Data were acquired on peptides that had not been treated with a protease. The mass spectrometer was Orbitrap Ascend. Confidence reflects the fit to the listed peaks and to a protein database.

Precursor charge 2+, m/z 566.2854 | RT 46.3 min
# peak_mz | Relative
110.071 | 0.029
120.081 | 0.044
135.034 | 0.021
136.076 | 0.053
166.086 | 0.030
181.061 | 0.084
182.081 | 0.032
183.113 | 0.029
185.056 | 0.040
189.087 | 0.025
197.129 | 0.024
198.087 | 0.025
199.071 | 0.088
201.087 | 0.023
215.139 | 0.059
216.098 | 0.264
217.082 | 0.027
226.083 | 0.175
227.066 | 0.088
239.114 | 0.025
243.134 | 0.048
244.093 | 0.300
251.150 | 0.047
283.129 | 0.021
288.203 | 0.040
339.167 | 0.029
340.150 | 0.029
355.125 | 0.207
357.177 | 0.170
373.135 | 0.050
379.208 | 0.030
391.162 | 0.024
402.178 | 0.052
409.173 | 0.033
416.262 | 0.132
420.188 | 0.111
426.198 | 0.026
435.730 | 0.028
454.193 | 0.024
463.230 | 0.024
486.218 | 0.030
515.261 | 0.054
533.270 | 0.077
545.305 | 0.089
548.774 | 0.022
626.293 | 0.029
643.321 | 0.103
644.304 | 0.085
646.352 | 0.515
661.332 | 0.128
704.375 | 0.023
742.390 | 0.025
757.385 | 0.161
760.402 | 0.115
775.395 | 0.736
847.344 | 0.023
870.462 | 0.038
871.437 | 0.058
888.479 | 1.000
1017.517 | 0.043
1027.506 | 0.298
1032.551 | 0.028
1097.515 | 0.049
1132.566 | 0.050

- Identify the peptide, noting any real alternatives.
  NELETEQRL, probability 99%

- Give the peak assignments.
  288.203: y2, 416.262: y3, 545.305: y4, 646.352: y5, 775.395: y6, 888.479: y7, 1017.517: y8, 244.093: b2, 357.177: b3, 486.218: b4, 757.385: y6-H2O, 870.462: y7-H2O, 226.083: b2-H2O, 227.066: b2-NH3, 339.167: b3-H2O, 340.150: b3-NH3, 216.098: a2, 215.139: int EL-CO, 243.134: int EL, 515.261: int TEQR
Apparently also in the isolation window: EDQVQIHTY (2+, m/z 566.77): 182.081: y1, 283.129: y2, 373.135: b3, 420.188: y3, 533.270: y4, 661.332: y5, 760.402: y6